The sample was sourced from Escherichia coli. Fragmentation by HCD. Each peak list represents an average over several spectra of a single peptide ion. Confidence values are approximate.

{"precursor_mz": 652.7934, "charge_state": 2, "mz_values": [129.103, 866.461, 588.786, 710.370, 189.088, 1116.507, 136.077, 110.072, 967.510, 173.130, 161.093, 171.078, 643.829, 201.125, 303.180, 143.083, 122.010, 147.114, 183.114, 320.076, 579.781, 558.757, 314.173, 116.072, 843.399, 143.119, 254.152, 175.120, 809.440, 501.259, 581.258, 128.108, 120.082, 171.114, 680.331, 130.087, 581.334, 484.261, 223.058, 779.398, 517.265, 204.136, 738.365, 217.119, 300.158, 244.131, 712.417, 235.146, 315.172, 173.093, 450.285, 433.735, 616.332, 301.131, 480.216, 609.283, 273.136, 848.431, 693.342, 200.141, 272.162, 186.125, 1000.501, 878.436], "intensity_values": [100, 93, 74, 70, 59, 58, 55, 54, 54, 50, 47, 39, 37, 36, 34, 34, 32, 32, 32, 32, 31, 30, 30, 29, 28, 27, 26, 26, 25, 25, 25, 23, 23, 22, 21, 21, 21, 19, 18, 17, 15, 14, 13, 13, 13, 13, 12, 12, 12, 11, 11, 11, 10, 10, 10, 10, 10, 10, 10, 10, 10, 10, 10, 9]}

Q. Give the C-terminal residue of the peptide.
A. It is lysine (K).

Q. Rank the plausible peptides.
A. STC(mmts)TGVEMFRK, 99%

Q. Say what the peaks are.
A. 120.082 (Imm-F), 129.103 (y1-H2O), 130.087 (y1-NH3), 147.114 (y1), 161.093 (a2), 171.078 (b2-H2O), 189.088 (b2), 320.076 (b3-H2O), 433.735 (y7^2+), 450.285 (y3), 484.261 (y8^2+), 558.757 (y9^2+), 609.283 (y10^2+), 693.342 (y5-NH3), 710.370 (y5), 809.440 (y6), 866.461 (y7), 967.510 (y8), 1116.507 (y9)

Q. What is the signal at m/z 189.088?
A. The signal at m/z 189.088 is annotated b2: the first 2 residues (ST), charge 1+.

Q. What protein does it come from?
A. Elongation factor Tu 2 (tufB, P0CE48), residues 254 to 264; number of other genes with the same peptide: 1.

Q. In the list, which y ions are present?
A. y1, y3, y5, y6, y7, y8, y9 and y10.